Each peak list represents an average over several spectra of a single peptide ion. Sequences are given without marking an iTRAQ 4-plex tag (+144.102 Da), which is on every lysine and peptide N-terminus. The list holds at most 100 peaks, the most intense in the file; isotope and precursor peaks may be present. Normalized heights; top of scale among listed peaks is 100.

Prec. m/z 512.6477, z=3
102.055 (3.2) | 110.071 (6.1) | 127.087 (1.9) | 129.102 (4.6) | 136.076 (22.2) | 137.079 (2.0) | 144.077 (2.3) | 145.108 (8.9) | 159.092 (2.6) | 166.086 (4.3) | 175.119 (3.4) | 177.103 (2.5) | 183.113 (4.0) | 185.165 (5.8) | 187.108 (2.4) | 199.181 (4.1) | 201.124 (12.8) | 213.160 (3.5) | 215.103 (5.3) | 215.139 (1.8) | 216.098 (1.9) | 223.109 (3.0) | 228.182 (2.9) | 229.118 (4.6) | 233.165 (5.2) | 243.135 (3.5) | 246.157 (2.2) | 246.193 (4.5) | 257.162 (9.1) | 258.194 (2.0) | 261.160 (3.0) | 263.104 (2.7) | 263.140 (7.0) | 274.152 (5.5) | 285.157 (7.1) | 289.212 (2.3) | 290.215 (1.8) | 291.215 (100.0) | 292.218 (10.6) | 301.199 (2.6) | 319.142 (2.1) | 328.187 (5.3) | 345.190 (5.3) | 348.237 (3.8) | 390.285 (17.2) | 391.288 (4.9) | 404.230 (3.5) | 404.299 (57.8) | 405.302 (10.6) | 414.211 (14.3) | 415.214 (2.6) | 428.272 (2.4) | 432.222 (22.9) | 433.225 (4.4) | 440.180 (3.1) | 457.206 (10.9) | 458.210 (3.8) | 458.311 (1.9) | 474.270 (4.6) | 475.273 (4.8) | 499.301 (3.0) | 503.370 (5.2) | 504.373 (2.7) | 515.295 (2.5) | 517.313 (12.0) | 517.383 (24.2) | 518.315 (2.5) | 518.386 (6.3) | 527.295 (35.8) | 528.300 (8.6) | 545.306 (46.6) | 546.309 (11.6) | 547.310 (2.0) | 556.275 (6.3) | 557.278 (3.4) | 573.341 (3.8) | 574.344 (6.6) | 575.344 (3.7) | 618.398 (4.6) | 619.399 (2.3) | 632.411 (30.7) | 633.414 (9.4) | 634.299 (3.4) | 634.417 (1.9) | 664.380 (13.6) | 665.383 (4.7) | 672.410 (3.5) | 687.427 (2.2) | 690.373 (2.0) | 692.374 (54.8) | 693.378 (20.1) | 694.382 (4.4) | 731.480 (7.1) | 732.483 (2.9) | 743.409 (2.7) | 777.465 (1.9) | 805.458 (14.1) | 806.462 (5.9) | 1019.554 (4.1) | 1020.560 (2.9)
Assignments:
imm E: 102.055
tag ion: 145.108
internal SL-H2O: 183.113
internal LV-CO: 185.165
internal VD-CO: 187.108
internal SL: 201.124
internal LV: 213.160
internal VD: 215.103
internal DL: 229.118
internal LF-CO: 233.165
a1: 246.157
internal LF: 261.160
b1: 274.152
y1: 291.215
y1 13C: 292.218
internal LVD: 328.187
b2: 345.190
a3: 404.230
y2: 404.299
y2 13C: 405.302
b3-H2O: 414.211
b3-H2O 13C: 415.214
b3: 432.222
b3 13C: 433.225
a4: 517.313
y3: 517.383
a4 13C: 518.315
y3 13C: 518.386
b4-H2O: 527.295
b4-H2O 13C: 528.300
b4: 545.306
b4 13C: 546.309
b4 13C2: 547.310
y4: 632.411
y4 13C: 633.414
y4 13C2: 634.417
a5: 664.380
a5 13C: 665.383
b5: 692.374
b5 13C: 693.378
b5 13C2: 694.382
y5: 731.480
y5 13C: 732.483
a6: 777.465
b6: 805.458
b6 13C: 806.462
b8: 1019.554
b8 13C: 1020.560
Candidate peptides:
- EASLFLVDLIK (99%)
Chemical formula: C67[13C]6H122N14[15N]2O19 | Monoisotopic mass: 1534.9214 Da | Share of listed intensity explained: 74% | Order not fixed by the main ion series: none

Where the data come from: The material is from Plasmodium falciparum. Fragmentation type: HCD.